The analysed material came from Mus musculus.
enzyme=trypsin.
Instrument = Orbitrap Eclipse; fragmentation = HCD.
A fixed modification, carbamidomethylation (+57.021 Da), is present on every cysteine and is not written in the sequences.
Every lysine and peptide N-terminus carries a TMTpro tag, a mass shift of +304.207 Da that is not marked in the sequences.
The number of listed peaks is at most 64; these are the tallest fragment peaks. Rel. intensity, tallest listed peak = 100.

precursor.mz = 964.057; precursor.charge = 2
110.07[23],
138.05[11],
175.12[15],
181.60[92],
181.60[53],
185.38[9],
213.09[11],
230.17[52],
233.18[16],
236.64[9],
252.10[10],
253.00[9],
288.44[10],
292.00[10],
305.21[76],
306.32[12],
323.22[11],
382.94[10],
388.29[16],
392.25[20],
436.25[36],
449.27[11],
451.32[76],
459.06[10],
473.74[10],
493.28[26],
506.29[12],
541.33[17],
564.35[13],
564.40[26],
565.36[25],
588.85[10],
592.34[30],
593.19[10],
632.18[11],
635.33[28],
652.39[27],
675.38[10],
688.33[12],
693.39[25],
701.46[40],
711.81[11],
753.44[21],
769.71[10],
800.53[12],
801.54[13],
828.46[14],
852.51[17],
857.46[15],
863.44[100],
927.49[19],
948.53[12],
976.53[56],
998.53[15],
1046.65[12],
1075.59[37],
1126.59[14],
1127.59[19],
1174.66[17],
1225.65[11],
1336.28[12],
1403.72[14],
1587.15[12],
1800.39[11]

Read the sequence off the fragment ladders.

Precursor m/z = 964.057, charge = 2+, neutral mass = 1926.099 Da.

From the C-terminus, the y series, with water plus one proton (19.018) as its origin:
y1 451.32: +432.30 = K(+304.21)
y2 565.36: +114.04 = N
y3 652.39: +87.03 = S
y4 753.44: +101.05 = T
y5 852.51: +99.07 = V
MH+ exceeds the last y ion by 1074.60, corresponding to an unassigned stretch

b ladder (N-terminus first), start = proton (1.007):
b1 392.25: +391.24 = S with the terminal +304.21
b2 449.27: +57.02 = G
b3 506.29: +57.02 = G
b4 635.33: +129.04 = E
b6 863.44: +228.11 = a gap (could be D + L/I, or E + V, or M + P, in either order)
b7 976.53: +113.09 = L/I
b8 1075.59: +99.06 = V
b9 1174.66: +99.07 = V

Together the steps give SGGE[228.11 Da]LVVTSNK, with each open stretch written as its mass. L is written for L/I.

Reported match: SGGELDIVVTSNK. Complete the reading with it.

228.11 = LD (calculated 228.111)
The whole peptide comes to 1926.092 Da, against 1926.099 measured.

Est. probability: 0.99
Peak assignments: {"b6": 863.44, "y1": 451.32, "cleaved tag": 305.21, "b7": 976.53, "b8": 1075.59, "b4": 635.33, "y3": 652.39, "y2": 565.36, "y4": 753.44, "b1": 392.25, "b9": 1174.66, "y5": 852.51, "b3": 506.29, "a7": 948.53, "y7-H2O": 1046.65, "b2": 449.27}